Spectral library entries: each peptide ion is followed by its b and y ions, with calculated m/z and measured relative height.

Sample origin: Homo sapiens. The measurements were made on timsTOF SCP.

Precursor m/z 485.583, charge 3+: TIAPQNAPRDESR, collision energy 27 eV
391.194 / 29 (y3)
472.731 / 19 (y8++)
506.221 / 26 (y4)
536.760 / 24 (y9++)
585.286 / 50 (y10++)
620.805 / 100 (y11++)
677.347 / 26 (y12++)
830.411 / 16 (y7)

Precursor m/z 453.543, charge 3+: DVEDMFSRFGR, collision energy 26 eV
311.675 / 39 (y5++)
385.209 / 46 (y6++)
450.729 / 29 (y7++)
508.243 / 100 (y8++)
535.310 / 21 (y4)
564.245 / 46 (b9++)
572.764 / 75 (y9++)
622.298 / 51 (y10++)
622.342 / 36 (y5)

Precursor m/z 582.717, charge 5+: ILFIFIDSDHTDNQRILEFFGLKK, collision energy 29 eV
227.175 / 100 (b2)
374.244 / 67 (b3)
388.292 / 90 (y3)
445.313 / 49 (y4)
625.885 / 59 (y10++)
1212.121 / 57 (y20++)